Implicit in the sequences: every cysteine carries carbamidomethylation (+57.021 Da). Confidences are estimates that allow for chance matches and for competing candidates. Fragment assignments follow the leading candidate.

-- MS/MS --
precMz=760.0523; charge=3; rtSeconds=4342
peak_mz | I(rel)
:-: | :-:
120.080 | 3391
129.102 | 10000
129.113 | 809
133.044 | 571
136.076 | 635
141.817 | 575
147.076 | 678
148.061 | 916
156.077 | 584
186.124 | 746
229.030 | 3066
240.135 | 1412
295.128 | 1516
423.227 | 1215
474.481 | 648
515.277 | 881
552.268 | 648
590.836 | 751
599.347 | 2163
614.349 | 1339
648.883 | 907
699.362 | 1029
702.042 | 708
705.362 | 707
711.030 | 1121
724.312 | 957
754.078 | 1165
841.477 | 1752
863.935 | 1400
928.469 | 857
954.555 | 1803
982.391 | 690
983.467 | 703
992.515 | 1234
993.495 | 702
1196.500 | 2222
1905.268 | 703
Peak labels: 148.061: y1 +E | 295.128: y2 +F | 423.227: y3 +K | 552.268: y4 +E | 724.312: y6 +GD | 982.391: y8 +EE | 1196.500: y10 +DV | 186.124: b2 +KG | 515.277: b5 +SLE | 614.349: b6 +V | 841.477: b8 +LN | 954.555: b9 +L | 599.347: b11++ +KD | 648.883: b12++ +V | 863.935: b16++ | 928.469: b17++ +E | 992.515: b18++ +K | 590.836: b11-NH3++ | 120.080: imm F
Hits:
#1 KGSLEVLNLKDVEEGDEKFE: 99%
Elemental formula: C99H160N24O37
Intensity explained: 50%
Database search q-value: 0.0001
Taxon: Homo sapiens
Neutral mass: 2277.135 Da

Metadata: The sample was taken from Homo sapiens. Experimental condition: material: frontal cortex; clinical group: Alzheimer's disease. The protein sample was treated with Lys-N for digestion. These are HCD spectra acquired on Orbitrap Eclipse.